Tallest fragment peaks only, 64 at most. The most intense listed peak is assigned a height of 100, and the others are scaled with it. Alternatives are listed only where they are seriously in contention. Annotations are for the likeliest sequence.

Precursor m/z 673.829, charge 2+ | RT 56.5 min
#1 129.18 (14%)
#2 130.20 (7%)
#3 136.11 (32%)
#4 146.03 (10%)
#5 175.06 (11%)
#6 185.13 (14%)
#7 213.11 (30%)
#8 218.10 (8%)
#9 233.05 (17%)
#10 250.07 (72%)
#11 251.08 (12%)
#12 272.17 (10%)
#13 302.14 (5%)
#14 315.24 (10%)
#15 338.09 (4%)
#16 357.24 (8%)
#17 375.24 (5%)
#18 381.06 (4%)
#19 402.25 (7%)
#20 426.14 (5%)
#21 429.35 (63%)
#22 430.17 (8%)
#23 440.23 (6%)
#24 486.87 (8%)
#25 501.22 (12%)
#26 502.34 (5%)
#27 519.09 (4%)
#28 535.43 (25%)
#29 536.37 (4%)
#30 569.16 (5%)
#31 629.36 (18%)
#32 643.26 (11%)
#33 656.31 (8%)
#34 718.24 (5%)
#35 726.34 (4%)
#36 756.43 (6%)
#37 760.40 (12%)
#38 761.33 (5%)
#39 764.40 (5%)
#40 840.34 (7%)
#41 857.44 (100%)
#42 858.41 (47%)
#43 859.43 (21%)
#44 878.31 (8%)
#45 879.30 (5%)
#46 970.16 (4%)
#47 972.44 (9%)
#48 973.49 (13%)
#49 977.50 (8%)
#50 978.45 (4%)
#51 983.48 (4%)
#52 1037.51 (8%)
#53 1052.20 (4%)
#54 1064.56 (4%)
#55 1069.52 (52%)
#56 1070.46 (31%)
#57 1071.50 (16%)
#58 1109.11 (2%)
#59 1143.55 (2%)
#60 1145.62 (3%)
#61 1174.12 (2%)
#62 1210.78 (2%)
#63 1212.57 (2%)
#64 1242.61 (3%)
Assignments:
136.11	imm(Y)
175.06	y1
250.07	a2
272.17	y2-NH3
315.24	y5²⁺
357.24	b3-H2O
375.24	b3
402.25	y3
429.35	y7²⁺
486.87	y8²⁺
501.22	y4
502.34	y4+i
535.43	y9²⁺
569.16	b5-H2O
629.36	y5
718.24	b6
760.40	y6
761.33	y6+i
840.34	y7-NH3
857.44	y7
858.41	y7+i
972.44	y8
1069.52	y9
1070.46	y9+i
Peptide matches:
#1 NYPDPMQVINR (99%)
Modifications: none
Formula: C58H91N17O18S
Calculated mass: 1345.6449 Da
Matched intensity: 65%
Bonds covered: 8 of 10
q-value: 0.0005
Protein match: Isoleucine--tRNA ligase, cytoplasmic (iars1.L, A0A1L8GP15)
Species: Xenopus laevis

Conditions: Taxon: Xenopus laevis. Conditions of this sample: material: egg extract; extract: biotinylated H3.3 N-terminal tail peptide pull-down, streptavidin beads. Proteins were proteolysed with trypsin. The peptide ions were fragmented by HCD; the mass spectrometer was Orbitrap Fusion. Fragments were measured at unit resolution, so match them within 0.5 m/z.